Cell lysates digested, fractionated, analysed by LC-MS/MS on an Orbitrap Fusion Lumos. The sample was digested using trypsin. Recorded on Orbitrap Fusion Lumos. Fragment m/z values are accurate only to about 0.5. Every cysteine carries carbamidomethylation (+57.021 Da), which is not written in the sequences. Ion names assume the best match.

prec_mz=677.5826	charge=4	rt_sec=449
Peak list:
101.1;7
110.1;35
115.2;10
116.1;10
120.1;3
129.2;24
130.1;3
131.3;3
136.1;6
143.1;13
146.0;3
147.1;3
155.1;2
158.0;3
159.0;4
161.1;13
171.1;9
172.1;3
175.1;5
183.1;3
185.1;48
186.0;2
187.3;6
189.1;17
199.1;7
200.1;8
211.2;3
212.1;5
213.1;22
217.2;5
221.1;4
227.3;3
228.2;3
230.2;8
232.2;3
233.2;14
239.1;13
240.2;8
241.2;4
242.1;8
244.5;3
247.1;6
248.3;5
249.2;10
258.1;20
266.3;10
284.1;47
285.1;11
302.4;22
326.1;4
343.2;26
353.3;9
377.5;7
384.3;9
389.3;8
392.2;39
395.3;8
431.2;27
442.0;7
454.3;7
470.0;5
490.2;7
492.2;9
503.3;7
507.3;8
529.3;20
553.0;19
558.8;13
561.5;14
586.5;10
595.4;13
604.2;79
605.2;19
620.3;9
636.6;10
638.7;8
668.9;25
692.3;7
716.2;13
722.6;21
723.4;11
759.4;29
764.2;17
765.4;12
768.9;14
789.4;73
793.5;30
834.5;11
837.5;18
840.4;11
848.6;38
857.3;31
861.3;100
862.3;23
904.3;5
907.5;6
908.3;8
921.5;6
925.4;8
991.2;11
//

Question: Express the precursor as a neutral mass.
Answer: Neutral mass = 4 × (m/z − 1.00728) = 2706.301 Da.

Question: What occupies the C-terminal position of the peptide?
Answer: Arginine, R.

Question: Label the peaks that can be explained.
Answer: 175.1 (y1+ +R); 232.2 (y2+ +G); 392.2 (y3+ +C); 507.3 (y4+ +D); 604.2 (y5+ +P); 764.2 (y6+ +C); 861.3 (y7+ +P); 431.2 (y7++); 768.9 (y13++); 837.5 (y14++ +H); 189.1 (b2+ +ST); 921.5 (b8+); 586.5 (b10++ +LH); 490.2 (y4-NH3+); 171.1 (b2-H2O+); 284.1 (b3-H2O+); 161.1 (a2+); 110.1 (imm H); 136.1 (imm Y); 605.2 (y5+ iso1); 862.3 (y7+ iso1)

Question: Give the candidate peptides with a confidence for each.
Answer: STLLQHQLLHTGEKPYPCPDCGR
Confidence: 0.99

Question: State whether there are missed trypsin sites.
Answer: No missed sites.